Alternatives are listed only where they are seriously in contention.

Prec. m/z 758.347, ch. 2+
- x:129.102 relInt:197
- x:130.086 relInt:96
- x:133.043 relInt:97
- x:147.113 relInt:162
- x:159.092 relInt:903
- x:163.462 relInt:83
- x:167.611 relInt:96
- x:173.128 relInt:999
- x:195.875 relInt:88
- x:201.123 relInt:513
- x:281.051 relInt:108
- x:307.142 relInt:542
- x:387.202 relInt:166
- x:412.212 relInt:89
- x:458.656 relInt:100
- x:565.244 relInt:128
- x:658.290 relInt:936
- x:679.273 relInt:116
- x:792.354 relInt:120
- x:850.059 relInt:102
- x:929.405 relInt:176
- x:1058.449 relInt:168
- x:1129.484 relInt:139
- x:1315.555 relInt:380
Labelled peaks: 147.11 = y1 +K, 307.14 = y2 +C[Carbamidomethyl], 679.27 = y5 +NEE, 792.35 = y6 +L, 929.41 = y7 +H, 1058.45 = y8 +E, 1129.48 = y9 +A, 565.24 = y9++, 1315.56 = y10 +W, 658.29 = y10++, 201.12 = b2 +TV, 387.20 = b3 +W, 129.10 = y1-H2O, 130.09 = y1-NH3, 173.13 = a2, 133.04 = Imm-C(cam), 159.09 = Imm-W
Best candidate: TVWAEHLNEEC[Carbamidomethyl]K
How sure: confident
Alternatives: nothing close
Modifications: carbamidomethylation on C11
Theoretical neutral mass: 1514.6824 Da
Explained intensity: 90%
Backbone bonds with an ion: 8 of 11
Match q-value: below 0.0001
Stretches of unproven order: T1-V2, N8-E10

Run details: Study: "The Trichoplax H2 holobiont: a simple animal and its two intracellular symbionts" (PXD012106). The sample was prepared from Trichoplax sp. H2. Conditions of this sample: material: whole animals. Digestion was done with trypsin. MS/MS on Q Exactive, fragmentation by HCD.